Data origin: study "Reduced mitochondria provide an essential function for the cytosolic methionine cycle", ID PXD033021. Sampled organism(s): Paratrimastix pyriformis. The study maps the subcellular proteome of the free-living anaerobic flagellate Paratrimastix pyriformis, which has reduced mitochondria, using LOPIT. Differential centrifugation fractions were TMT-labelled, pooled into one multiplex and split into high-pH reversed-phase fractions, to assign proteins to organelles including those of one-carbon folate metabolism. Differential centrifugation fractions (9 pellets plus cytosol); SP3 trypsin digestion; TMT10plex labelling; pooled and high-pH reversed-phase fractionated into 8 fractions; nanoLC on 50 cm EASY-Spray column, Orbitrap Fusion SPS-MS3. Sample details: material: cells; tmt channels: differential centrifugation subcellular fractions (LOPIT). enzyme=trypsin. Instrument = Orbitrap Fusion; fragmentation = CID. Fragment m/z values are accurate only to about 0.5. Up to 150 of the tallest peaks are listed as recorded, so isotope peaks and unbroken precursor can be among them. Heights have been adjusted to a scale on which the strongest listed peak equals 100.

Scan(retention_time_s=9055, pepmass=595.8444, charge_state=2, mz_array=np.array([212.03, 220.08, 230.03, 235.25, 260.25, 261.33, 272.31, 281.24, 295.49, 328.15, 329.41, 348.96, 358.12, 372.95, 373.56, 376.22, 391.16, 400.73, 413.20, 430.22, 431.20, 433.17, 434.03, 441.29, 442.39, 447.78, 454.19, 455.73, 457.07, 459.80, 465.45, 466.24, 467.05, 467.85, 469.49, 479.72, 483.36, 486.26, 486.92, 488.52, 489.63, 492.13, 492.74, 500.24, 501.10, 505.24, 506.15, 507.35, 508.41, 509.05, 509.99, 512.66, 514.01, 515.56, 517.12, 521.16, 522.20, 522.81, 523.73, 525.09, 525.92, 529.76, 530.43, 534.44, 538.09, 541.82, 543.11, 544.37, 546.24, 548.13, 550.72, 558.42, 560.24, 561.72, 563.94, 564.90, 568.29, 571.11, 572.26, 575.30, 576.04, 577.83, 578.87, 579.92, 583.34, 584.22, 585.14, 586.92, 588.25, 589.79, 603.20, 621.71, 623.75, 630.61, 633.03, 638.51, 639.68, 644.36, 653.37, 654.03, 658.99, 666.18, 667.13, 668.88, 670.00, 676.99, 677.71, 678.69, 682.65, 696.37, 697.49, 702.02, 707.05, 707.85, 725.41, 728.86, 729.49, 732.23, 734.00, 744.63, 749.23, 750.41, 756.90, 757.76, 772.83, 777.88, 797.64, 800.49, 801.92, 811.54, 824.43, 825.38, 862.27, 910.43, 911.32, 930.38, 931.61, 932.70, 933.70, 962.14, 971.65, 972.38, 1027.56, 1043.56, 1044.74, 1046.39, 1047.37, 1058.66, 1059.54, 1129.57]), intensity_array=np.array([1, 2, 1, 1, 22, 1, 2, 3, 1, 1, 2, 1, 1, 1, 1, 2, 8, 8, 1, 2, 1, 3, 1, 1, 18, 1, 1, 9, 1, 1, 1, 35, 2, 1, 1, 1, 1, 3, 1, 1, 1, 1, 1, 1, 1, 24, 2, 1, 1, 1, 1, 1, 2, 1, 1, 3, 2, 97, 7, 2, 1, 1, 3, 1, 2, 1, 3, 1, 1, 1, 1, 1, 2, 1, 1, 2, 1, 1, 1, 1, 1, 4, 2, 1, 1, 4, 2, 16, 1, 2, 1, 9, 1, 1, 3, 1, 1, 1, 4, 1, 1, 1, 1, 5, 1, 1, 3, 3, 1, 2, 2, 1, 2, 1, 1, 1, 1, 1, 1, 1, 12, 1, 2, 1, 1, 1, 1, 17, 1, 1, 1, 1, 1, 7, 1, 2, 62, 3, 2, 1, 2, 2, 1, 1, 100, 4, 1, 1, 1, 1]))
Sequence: [+229.1629]-VIPNFMIQ
Conf.: near certain
Theoretical neutral mass: 1189.6732 Da | Matched intensity: 42% | Source protein: Peptidyl-prolyl cis-trans isomerase (PAPYR_2271, A0ABQ8US09) | Residues: 101-108 | Cleavage: one end was not made by the enzyme | Order not fixed by the main ion series: V1-I2, P3-N4
Fragment matches:
- 260.25: y2
- 391.16: y3
- 749.23: y6
- 442.39: b2
- 653.37: b4
- 800.49: b5
- 931.61: b6
- 1044.74: b7
- 586.92: parent-H2O^2+
- 750.41: y6 isotope
- 932.70: b6 isotope